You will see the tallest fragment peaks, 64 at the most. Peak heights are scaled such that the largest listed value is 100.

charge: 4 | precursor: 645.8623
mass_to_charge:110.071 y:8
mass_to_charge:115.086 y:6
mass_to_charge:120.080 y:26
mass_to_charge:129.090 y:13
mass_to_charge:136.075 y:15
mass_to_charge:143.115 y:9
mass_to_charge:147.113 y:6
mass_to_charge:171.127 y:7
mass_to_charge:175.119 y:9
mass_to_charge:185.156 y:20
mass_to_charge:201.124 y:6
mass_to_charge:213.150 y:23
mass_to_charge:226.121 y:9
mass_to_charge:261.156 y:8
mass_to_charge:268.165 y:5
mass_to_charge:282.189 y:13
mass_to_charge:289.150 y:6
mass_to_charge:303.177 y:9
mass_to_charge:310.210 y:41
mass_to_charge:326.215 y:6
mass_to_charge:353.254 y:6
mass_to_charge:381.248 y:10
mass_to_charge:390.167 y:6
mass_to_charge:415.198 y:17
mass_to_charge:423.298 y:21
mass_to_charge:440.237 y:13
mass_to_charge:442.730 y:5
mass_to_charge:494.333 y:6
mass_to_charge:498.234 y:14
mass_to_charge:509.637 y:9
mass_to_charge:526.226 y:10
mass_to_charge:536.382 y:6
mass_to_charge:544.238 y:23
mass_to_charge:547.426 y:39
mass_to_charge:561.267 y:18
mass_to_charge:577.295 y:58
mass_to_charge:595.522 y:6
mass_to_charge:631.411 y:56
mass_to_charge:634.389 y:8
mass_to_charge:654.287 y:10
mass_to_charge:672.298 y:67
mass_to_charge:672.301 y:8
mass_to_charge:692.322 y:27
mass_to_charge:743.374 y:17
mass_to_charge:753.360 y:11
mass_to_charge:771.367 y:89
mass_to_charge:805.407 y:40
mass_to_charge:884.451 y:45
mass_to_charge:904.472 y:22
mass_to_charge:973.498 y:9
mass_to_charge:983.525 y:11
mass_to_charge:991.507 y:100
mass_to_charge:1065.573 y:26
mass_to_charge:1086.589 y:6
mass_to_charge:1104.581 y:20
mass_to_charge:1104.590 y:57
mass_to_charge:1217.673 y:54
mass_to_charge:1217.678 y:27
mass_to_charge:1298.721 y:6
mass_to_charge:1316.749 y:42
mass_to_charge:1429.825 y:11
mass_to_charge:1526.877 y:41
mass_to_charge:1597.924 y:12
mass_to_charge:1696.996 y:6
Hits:
* PGPYEQVIVAPLVLLSVLDHHQR - firm
Chemical formula: C119H190N32O32
Matched intensity: 71%
Bond coverage: 19 of 22
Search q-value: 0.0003
Neutral mass: 2579.420 Da
Order not fixed by the main ion series: P1-Y4
Annotation: y8 991.507, b7 771.367, b6 672.298, y4 577.295, y9 1104.590, y10 1217.673, b8 884.451, y11 1316.749, internal PLV 310.210, y13 1526.877, y6 805.407, y5 692.322, b5 544.238, y7 904.472, internal PLVL 423.298, b4 415.198, a7 743.374, imm. Y 136.075, y3 440.237, y14 1597.924, b9 983.525, y12 1429.825, b7-H2O 753.360, b6-H2O 654.287, b5-H2O 526.226, internal IVAP 381.248, y1 175.119, y8-H2O 973.498, y2 303.177, y13+++ 509.637, imm. H 110.071, y9-H2O 1086.589, internal PYE 390.167, y4++ 289.150, y15 1696.996, internal LS 201.124, y11-H2O 1298.721, internal PLVLL 536.382, internal VAP 268.165

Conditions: The sample was digested using trypsin.